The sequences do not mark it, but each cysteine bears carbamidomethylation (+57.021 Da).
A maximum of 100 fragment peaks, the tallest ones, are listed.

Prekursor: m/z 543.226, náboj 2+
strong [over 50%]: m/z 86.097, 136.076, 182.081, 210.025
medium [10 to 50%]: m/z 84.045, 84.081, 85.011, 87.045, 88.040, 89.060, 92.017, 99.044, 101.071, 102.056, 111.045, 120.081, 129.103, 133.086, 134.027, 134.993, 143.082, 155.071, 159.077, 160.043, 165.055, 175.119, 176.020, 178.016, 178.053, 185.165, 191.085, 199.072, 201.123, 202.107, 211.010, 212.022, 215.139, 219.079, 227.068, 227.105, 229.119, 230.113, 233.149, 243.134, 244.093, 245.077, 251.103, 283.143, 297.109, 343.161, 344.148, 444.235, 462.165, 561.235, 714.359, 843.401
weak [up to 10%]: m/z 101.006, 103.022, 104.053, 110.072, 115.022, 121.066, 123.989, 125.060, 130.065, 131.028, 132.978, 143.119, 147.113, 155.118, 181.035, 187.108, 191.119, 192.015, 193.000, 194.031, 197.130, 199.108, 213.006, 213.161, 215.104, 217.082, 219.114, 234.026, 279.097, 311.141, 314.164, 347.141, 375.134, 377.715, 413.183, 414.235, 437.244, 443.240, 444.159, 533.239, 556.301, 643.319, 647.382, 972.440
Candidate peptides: {"SMQDVVEDY": 0.85}
Modifications: none
Theoretical neutral mass: 1084.4383 Da
Cleavages seen: 6 of 8
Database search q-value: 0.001
Taxon: Homo sapiens
Termini: one end was not made by the enzyme
Peak identities:
84.045 → imm. E-H2O
88.040 → imm. D
101.071 → imm. Q
102.056 → imm. E
104.053 → imm. M
136.076 → imm. Y
182.081 → y1
191.085 → a2
219.079 → b2
279.097 → y2-H2O
297.109 → y2
347.141 → b3
444.159 → b4-H2O
462.165 → b4
533.239 → a5
561.235 → b5

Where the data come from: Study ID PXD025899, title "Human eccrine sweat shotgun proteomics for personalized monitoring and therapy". The biological material was derived from Homo sapiens. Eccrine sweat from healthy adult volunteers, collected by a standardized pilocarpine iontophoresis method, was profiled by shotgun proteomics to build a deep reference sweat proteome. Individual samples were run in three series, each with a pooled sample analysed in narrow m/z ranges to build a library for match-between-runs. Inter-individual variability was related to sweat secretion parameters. Sample conditions: material: eccrine sweat; clinical group: healthy. Proteins were proteolysed with trypsin. Tandem mass spectra were obtained on Q Exactive Plus. Fragment m/z values are singly charged equivalents where a charge could be assigned, and as recorded otherwise.